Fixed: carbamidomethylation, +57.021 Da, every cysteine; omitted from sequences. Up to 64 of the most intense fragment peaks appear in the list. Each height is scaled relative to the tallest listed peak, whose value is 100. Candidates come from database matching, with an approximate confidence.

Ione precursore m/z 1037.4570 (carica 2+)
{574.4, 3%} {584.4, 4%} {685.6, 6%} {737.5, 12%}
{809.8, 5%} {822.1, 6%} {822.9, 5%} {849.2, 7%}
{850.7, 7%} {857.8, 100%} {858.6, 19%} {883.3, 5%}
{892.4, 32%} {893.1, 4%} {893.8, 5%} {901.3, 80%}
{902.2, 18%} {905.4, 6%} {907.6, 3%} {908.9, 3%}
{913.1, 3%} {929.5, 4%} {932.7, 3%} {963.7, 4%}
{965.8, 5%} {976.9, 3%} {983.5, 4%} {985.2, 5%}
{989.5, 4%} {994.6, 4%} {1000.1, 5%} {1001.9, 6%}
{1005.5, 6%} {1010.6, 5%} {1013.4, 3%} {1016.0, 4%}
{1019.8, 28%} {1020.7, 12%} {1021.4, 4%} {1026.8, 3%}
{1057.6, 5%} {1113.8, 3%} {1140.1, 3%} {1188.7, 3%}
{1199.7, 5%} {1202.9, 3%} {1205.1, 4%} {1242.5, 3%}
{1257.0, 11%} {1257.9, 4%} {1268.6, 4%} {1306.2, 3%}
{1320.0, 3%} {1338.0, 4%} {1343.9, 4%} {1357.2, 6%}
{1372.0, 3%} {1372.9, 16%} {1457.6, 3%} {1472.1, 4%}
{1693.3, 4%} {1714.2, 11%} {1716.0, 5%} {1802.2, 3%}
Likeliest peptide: SWSPSGTDGSFDIYASDGPK
Certainty: 90%
Other possibilities: -
Chemical formula: C91H128N22O34; Explained intensity: 50%; Bonds covered: 8 of 19; Source protein: Uncharacterized protein (SELMODRAFT_448733, D8T9T4); Residues: 113-132; Protein's organism: Selaginella moellendorffii; Precursor neutral mass: 2072.899 Da; Order not shown by the fragments: S1-W2, P4-T7, S10-F11, Y14-K20
What each peak is: y17++ at 857.8; y18++ at 901.3; y18-H2O++ at 892.4; y7 at 737.5; y17 at 1714.2; y12 at 1257.0; y8 at 850.7; b7-H2O at 685.6; y9 at 965.8; y11 at 1199.7; b13 at 1338.0; y12 iso1 at 1257.9; b6-H2O at 584.4; y13 at 1372.0

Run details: Organism(s): Selaginella moellendorffii. Sample conditions: run type: fraction series; material: green tissue; extract: native protein extract, size exclusion chromatography; fraction: SEC fraction 33. Protease for the digest: trypsin. Acquisition instrument: Orbitrap Fusion Lumos. Expect fragment mass errors of up to 0.5 m/z.